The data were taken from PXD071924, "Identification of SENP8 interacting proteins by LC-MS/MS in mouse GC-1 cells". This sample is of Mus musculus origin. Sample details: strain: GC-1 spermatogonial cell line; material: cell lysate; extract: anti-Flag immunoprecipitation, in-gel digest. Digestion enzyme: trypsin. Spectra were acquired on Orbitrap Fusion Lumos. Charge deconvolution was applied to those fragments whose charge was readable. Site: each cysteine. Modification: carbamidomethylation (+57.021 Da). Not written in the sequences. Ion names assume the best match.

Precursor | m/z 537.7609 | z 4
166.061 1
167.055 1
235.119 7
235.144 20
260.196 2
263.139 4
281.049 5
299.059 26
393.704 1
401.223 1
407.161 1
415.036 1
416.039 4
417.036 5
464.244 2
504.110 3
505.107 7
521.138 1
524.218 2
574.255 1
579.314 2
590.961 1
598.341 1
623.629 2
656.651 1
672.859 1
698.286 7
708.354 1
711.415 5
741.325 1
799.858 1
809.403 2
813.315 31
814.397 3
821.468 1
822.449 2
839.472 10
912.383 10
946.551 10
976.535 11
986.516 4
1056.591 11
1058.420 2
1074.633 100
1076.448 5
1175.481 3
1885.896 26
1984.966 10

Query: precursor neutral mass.
The m/z less the proton mass (1.00728), all multiplied by 4, is 2147.014 Da.

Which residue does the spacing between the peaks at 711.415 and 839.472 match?
The residue mass of glutamine (Q) is 128.059, which matches the gap of 128.057.

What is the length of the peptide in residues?
Peptide length = 18 residues.

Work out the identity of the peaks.
235.144 → a2+
260.196 → y2+
263.139 → b2+
590.961 → y15+++
672.859 → y11++
711.415 → y6+
821.468 → y7-H2O+
822.449 → y7-NH3+
839.472 → y7+
976.535 → y8+
1058.420 → b9-NH3+
1885.896 → y16+
1984.966 → y17+

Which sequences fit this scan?
YVDSSHDRDPHQLNSHLK
Chance of being right: 0.99

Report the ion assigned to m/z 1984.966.
Assignment for m/z 1984.966: y17+, i.e. the last 17 residues (VDSSHDRDPHQLNSHLK), charge 1+.

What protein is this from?
Caveolin-2 (Cav2, Q9WVC3), residues 33 to 50 (shared; other genes: 1).